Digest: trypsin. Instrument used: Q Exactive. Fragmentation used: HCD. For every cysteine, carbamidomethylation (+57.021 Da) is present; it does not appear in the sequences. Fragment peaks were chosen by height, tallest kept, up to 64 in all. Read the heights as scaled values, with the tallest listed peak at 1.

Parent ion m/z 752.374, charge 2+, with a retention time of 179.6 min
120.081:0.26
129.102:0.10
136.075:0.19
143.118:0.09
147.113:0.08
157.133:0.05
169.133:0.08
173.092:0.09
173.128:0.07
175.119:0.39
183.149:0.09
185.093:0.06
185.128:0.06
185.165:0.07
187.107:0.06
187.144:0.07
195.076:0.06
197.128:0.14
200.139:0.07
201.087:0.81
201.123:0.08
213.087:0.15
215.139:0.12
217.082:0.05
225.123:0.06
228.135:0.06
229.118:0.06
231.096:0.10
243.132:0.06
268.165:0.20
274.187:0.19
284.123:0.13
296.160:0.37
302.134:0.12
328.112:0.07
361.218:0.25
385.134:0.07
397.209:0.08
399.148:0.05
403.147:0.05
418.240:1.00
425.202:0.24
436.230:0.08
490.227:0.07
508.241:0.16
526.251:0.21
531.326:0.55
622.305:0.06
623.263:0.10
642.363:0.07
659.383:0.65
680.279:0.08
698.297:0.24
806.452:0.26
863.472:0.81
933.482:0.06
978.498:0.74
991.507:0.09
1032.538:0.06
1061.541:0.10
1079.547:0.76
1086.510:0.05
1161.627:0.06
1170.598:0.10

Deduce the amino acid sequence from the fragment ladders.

Precursor record: m/z 752.374 | charge 2+ | neutral mass 1502.733 Da.

y ions read from the C-terminal end; the starting point is water plus a proton (19.018):
y1 175.119: +156.101 = R
y2 274.187: +99.068 = V
y3 361.218: +87.031 = S
y4 418.240: +57.022 = G
y5 531.326: +113.086 = L/I
y6 659.383: +128.057 = Q
y7 806.452: +147.069 = F
y8 863.472: +57.020 = G
y9 978.498: +115.026 = D
y10 1079.547: +101.049 = T
Subtract the last y ion from the whole peptide (MH+): 424.19 = a gap that this step does not resolve

b fragments, read from the N-terminus, starting with one proton (1.007):
b ion 225.123: +224.116 = a gap that this step does not resolve
b ion 296.160: +71.037 = A
b ion 425.202: +129.042 = E
b ion 526.251: +101.049 = T
b ion 698.297: +172.046 = perhaps D + G (order unknown)
b ion 1086.510: +388.213 = a gap that this step does not resolve

These steps get as far as (224.116 Da)AETDGFQLGSVR, leaving the gaps open. L = Leu or Ile.

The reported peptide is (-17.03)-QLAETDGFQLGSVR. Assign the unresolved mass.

224.116: (-17.03)-QL, 224.116 by calculation
Whole peptide: calculated 1502.737 Da, measured 1502.733.

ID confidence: confident
Assignments: y4 = 418.240 | int(AE) = 201.087 | y8 = 863.472 | y10 = 1079.547 | y9 = 978.498 | y6 = 659.383 | y5 = 531.326 | y1 = 175.119 | b3 = 296.160 | y7 = 806.452 | imm(F) = 120.081 | y3 = 361.218 | b7 = 698.297 | b4 = 425.202 | b5 = 526.251 | a3 = 268.165 | y2 = 274.187 | b5-H2O = 508.241 | int(ET-H2O) = 213.087 | a2 = 197.128 | int(AET-H2O) = 284.123 | int(AET) = 302.134 | b6-H2O = 623.263 | y10-H2O = 1061.541 | int(ET) = 231.096 | int(AE-CO) = 173.092 | a4 = 397.209 | b2 = 225.123 | int(SV) = 187.107 | int(LA) = 185.128 | int(ETDG) = 403.147 | int(LA-CO) = 157.133 | int(TD) = 217.082 | b10 = 1086.510